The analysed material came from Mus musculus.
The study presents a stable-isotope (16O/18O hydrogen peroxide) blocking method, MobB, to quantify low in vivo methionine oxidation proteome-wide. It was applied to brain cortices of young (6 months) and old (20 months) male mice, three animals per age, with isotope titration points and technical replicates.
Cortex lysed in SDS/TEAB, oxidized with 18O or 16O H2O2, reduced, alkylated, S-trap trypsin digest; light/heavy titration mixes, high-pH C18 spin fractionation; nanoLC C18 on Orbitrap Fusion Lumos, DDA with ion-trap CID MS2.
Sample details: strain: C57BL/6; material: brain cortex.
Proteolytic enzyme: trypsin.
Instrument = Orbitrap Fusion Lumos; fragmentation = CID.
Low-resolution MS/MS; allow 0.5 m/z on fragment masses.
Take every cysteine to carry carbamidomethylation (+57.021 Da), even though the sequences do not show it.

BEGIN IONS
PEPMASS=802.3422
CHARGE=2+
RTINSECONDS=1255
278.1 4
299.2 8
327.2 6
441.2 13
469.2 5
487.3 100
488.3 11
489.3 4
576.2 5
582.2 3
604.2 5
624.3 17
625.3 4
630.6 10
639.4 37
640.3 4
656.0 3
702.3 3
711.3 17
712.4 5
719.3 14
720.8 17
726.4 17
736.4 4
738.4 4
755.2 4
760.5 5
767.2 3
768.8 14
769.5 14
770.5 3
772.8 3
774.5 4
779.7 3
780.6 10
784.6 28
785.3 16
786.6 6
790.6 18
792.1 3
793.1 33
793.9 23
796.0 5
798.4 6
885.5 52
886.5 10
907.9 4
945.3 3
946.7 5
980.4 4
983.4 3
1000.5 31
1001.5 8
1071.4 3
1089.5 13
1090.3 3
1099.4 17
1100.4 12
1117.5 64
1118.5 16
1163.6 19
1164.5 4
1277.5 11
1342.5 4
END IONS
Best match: YYNYDSSSHPQSR - very high, 99%
Modified residues: none
Chemical formula: C69H94N20O25
Intensity explained: 70%
Protein: Non-lysosomal glucosylceramidase (Gba2, Q69ZF3)
Protein's organism: Mus musculus
Precursor neutral mass: 1602.670 Da
Peak identities:
  299.2 a2
  327.2 b2
  441.2 b3
  469.2 y4-H2O
  487.3 y4
  488.3 y4 M+1
  576.2 a4
  582.2 y10^2+
  604.2 b4
  624.3 y5
  625.3 y5 M+1
  639.4 y11^2+
  702.3 b5-NH3
  711.3 y6
  712.4 y6 M+1
  719.3 b5
  720.8 y12^2+
  793.1 precursor-H2O^2+
  798.4 y7
  885.5 y8
  886.5 y8 M+1
  980.4 b8
  983.4 y9-NH3
  1000.5 y9
  1001.5 y9 M+1
  1089.5 a9
  1099.4 b9-H2O
  1117.5 b9
  1118.5 b9 M+1
  1163.6 y10
  1164.5 y10 M+1
  1277.5 y11
  1342.5 b11